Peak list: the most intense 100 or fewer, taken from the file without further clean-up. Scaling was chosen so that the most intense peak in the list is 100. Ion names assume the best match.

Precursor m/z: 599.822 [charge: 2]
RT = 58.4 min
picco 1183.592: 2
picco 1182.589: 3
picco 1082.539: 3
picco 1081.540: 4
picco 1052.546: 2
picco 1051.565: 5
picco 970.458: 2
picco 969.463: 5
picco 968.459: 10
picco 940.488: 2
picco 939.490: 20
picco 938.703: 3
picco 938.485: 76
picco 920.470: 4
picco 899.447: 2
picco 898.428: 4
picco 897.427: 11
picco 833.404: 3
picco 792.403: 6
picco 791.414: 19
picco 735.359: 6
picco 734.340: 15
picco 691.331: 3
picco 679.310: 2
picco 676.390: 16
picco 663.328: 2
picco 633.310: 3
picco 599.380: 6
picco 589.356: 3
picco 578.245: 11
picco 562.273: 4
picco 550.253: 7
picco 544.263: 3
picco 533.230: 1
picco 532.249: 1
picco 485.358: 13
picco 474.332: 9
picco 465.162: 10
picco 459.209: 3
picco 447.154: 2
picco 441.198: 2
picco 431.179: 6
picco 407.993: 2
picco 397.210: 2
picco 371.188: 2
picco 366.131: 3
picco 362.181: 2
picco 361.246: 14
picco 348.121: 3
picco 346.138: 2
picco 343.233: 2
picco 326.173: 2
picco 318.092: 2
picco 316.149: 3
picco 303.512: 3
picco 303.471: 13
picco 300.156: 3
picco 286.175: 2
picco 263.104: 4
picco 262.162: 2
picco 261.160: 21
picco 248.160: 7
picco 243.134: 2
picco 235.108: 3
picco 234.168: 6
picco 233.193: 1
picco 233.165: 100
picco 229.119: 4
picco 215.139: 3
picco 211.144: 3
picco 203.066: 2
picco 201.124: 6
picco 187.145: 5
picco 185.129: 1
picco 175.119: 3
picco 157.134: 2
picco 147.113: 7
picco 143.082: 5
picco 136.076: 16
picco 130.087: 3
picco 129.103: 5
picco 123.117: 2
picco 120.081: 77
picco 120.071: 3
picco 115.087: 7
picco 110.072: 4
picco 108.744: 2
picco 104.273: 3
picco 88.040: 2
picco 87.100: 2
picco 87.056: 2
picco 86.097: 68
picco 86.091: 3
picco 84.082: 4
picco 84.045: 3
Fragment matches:
* 147.11 = y1+ +K
* 248.16 = y2+ +T
* 361.25 = y3+ +L
* 474.33 = y4+ +I
* 589.36 = y5+ +D
* 676.39 = y6+ +S
* 791.41 = y7+ +D
* 938.49 = y8+ +F
* 1051.57 = y9+ +I
* 261.16 = b2+ +FI
* 1052.55 = b9+
* 129.10 = y1-H2O+
* 130.09 = y1-NH3+
* 343.23 = y3-H2O+
* 286.18 = y5-H2O++
* 920.47 = y8-H2O+
* 233.17 = a2+
* 187.15 = internal-LT-CO
* 201.12 = internal-DI-CO
* 203.07 = internal-DS
* 215.14 = internal-LT
* 229.12 = internal-DI
* 235.11 = internal-FD-CO
* 263.10 = internal-FD
* 316.15 = internal-SDI
* 318.09 = internal-DSD
* 431.18 = internal-DSDI
* 465.16 = internal-FDSD
* 84.08 = immonium K-NH3
* 86.10 = immonium L/I
* 88.04 = immonium D
* 120.08 = immonium F
* 87.10 = immonium L/I 13C
* 234.17 = a2+ 13C
* 262.16 = b2+ 13C
* 939.49 = y8+ 13C
* 940.49 = y8+ 13C2
What it could be: {"FIFDSDILTK": "confident, 99%"}
PTMs: none
Explained intensity: 69%
Bond coverage: 9 of 9
Protein: Nicotinamide-nucleotide adenylyltransferase (Nmnat, Q9VC03)
Neutral mass: 1197.629 Da
Residues whose order the peaks leave open: none
Probably mixed in: AALDLETLAYTASHYR/3 at m/z 598.97, with b2+ 143.08, y1+ 175.12, y4+ 562.27, y5+ 633.31, y7+ 897.43, y8+ 968.46, y9+ 1081.54, y10+ 1182.59

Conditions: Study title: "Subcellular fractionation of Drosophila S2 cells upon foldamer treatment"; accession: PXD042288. The sample analysed here came from Drosophila melanogaster. Experimental condition: material: cultured cells; medium: Schneider's Drosophila medium; time: 48 h. Digested with trypsin. Setup: Q Exactive HF, HCD.